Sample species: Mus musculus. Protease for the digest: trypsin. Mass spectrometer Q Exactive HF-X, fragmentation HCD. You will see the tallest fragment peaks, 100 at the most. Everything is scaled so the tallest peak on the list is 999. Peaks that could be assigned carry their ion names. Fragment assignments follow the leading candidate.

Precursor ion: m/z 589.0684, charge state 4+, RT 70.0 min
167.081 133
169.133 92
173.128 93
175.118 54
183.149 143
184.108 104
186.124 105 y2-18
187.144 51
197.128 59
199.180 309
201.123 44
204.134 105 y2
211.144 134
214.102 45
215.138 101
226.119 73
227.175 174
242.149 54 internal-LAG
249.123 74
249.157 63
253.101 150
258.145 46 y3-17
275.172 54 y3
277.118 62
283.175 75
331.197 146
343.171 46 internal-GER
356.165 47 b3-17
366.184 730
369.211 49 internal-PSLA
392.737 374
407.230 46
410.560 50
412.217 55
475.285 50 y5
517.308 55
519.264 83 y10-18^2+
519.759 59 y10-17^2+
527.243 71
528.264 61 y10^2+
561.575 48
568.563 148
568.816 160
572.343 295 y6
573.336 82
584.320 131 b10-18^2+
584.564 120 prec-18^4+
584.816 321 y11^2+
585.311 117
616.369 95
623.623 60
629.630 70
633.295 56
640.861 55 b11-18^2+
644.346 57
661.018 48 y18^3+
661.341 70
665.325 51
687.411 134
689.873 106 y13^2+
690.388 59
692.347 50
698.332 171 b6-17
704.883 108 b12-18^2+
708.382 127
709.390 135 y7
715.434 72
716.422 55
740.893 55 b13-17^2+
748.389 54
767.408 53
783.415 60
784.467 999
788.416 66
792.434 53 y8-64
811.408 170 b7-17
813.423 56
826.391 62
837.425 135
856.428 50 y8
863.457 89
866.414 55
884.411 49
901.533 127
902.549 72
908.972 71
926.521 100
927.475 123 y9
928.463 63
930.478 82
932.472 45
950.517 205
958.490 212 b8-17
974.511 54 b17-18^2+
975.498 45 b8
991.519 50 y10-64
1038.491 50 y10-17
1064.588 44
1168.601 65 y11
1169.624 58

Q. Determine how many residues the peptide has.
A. Number of residues: 21.

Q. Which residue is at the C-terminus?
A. Lysine (K)

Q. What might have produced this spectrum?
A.
1. QMLGERLFPLIQAM(ox)HPSLAGK (prob. 99%)

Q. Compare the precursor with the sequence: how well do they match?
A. The calculated m/z equals 589.0684; accordingly, the error equals -0.1 ppm.

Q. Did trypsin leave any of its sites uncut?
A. 1: after R6.

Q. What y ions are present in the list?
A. y2, y3, y5, y6, y7, y8, y9, y10, y11, y13 and y18.

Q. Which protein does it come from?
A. Polyadenylate-binding protein 1 (Pabpc1, P29341), residues 560 to 580.